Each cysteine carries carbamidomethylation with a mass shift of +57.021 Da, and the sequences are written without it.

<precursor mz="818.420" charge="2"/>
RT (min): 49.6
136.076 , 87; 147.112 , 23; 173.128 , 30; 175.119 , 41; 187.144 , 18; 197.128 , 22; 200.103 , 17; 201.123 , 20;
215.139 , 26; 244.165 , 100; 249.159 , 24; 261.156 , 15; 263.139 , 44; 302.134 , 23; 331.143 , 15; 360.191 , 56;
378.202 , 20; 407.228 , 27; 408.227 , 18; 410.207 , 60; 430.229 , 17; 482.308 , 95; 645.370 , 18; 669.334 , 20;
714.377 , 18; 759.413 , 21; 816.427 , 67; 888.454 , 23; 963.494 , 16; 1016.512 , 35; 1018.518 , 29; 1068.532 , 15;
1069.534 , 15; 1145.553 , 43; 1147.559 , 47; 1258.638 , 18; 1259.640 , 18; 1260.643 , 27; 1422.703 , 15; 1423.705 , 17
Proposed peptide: ITYLEQENYPPLR (prob. 99%)
Modifications: none
Molecular formula: C75H114N18O23
Monoisotopic mass: 1634.8304 Da
Intensity explained: 45%
Bonds covered: 9 of 12
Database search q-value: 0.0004
Protein: 3-phosphoshikimate 1-carboxyvinyltransferase (aroA, P0A6D4)
Peak identities: 175.119 is y(1); 482.308 is y(4); 645.370 is y(5); 759.413 is y(6); 888.454 is y(7); 1016.512 is y(8); 1145.553 is y(9); 1258.638 is y(10); 215.139 is b(2); 378.202 is b(3); 197.128 is b(2)-H2O; 360.191 is b(3)-H2O; 187.144 is a(2); 136.076 is imm(Y); 1259.640 is y(10) 13C; 1260.643 is y(10) 13C2

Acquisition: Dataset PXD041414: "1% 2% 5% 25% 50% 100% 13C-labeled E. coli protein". Species: Escherichia coli. The sample: material: cells; medium: M9 minimal medium with glucose; extract: TCA-acetone protein extract, FASP tryptic digest; treatment: 13C-glucose labelling; dose: 5% 13C atom abundance. Enzyme: trypsin. Tandem mass spectra were obtained on Orbitrap Fusion by means of HCD fragmentation.